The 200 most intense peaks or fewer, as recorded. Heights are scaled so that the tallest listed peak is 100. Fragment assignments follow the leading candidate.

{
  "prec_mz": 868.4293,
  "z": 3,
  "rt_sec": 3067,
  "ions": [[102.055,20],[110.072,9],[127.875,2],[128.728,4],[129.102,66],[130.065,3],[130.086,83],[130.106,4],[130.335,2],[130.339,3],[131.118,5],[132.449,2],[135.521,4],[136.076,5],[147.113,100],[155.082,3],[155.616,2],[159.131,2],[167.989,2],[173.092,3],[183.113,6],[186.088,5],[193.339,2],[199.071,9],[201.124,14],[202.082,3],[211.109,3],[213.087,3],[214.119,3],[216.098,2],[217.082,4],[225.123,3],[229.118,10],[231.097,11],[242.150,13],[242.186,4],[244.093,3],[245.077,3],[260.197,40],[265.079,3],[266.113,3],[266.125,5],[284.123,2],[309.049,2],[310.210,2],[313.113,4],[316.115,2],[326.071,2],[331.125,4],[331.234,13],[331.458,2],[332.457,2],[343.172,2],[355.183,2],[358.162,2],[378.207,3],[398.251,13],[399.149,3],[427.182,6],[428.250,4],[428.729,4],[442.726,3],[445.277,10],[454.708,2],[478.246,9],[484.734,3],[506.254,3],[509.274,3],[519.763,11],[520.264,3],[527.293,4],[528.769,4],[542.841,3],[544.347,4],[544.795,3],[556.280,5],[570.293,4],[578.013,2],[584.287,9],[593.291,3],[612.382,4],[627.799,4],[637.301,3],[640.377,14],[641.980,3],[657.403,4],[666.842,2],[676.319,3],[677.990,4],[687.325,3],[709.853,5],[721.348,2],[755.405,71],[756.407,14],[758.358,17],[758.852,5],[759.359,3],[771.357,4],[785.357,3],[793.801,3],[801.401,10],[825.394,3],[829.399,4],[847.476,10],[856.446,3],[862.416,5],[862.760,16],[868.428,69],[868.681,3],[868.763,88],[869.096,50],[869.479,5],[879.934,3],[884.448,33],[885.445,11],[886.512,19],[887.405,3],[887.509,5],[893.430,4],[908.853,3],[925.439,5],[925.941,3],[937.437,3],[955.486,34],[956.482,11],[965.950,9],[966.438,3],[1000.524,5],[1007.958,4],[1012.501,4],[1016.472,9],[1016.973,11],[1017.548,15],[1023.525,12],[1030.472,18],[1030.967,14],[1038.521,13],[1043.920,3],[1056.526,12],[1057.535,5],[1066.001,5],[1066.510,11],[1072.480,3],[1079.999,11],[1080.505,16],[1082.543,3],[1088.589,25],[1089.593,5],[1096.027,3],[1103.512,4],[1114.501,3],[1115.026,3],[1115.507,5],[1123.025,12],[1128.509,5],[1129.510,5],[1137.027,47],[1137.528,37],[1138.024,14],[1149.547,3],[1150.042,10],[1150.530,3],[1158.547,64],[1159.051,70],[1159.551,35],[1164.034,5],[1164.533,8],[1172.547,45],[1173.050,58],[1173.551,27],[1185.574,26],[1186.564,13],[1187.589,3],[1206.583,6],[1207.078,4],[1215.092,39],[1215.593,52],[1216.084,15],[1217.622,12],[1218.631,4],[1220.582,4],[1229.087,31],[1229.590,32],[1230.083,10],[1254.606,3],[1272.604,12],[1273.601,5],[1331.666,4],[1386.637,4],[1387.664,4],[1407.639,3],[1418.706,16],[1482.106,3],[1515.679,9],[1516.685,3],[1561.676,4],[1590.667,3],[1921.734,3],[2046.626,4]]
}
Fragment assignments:
* 102.055 = imm(E)
* 129.102 = y1-H2O
* 130.086 = y1-NH3
* 130.106 = y1-H2O iso1
* 147.113 = y1
* 155.082 = int AT-H2O
* 173.092 = int AT
* 186.088 = int NA
* 199.071 = int ES-H2O
* 201.124 = int LD-CO
* 202.082 = int SN
* 213.087 = int TE-H2O
* 214.119 = int VN
* 216.098 = int NE-CO
* 217.082 = int ES
* 225.123 = b2-NH3
* 229.118 = int LD
* 231.097 = int TE
* 242.150 = b2
* 242.186 = y2-H2O
* 244.093 = int NE
* 245.077 = int DE
* 260.197 = y2
* 313.113 = int ESN-H2O
* 316.115 = int DEA
* 331.125 = int ESN
* 331.234 = y3
* 343.172 = int GRE
* 358.162 = int ELD
* 378.207 = b6++
* 398.251 = b3
* 428.250 = y4-NH3
* 442.726 = b7++
* 445.277 = y4
* 478.246 = b8++
* 509.274 = y9++
* 519.763 = b9-H2O++
* 520.264 = b9-H2O++ iso1
* 527.293 = b4
* 528.769 = b9++
* 544.347 = y5
* 544.795 = y10++
* 584.287 = b10-H2O++
* 593.291 = b10++
* 612.382 = a5
* 627.799 = b11-H2O++
* 640.377 = b5
* 709.853 = y13++
* 755.405 = b6
* 756.407 = b6 iso1
* 785.357 = b14-NH3++
* 856.446 = a7
* 862.760 = p-NH3+++
* 868.428 = p+++
* 868.763 = p+++ iso1
* 869.096 = p+++ iso2
* 884.448 = b7
* 885.445 = b7 iso1
* 886.512 = y8
* 887.509 = y8 iso1
* 955.486 = b8
* 956.482 = b8 iso1
* 965.950 = b17++
* 1000.524 = y9-NH3
* 1017.548 = y9
* 1030.472 = b18++
* 1030.967 = b18++ iso1
* 1038.521 = b9-H2O
* 1056.526 = b9
* 1057.535 = b9 iso1
* 1079.999 = b19++
* 1080.505 = b19++ iso1
* 1088.589 = y10
* 1089.593 = y10 iso1
* 1103.512 = y20++
* 1128.509 = b20-NH3++
* 1137.027 = b20++
* 1137.528 = b20++ iso1
* 1138.024 = b20++ iso2
* 1164.034 = b21-NH3++
* 1164.533 = b21-NH3++ iso1
* 1172.547 = b21++
* 1173.050 = b21++ iso1
* 1173.551 = b21++ iso2
* 1185.574 = b10
* 1217.622 = y11
* 1218.631 = y11 iso1
* 1220.582 = b22-NH3++
* 1229.087 = b22++
* 1229.590 = b22++ iso1
* 1230.083 = b22++ iso2
* 1254.606 = b11-H2O
* 1272.604 = b11
* 1273.601 = b11 iso1
* 1331.666 = y12
* 1386.637 = b12
* 1418.706 = y13
* 1515.679 = b13
* 1516.685 = b13 iso1
What it could be:
- LQRELDEATESNEAMGREVNALK [almost certain]
Modified residues: none
Chemical formula: C106H179N33O41S
Calculated mass: 2602.2657 Da
Precursor error: +0.1 ppm
Share of listed intensity explained: 70%
Bonds covered: 20 of 22
Species: Mus musculus
Observed mass: 2602.266 Da

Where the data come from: The sample under study is from Mus musculus. Sample details: fraction: SAX fraction pH 3. The proteins had been digested by trypsin. Frag. method: HCD.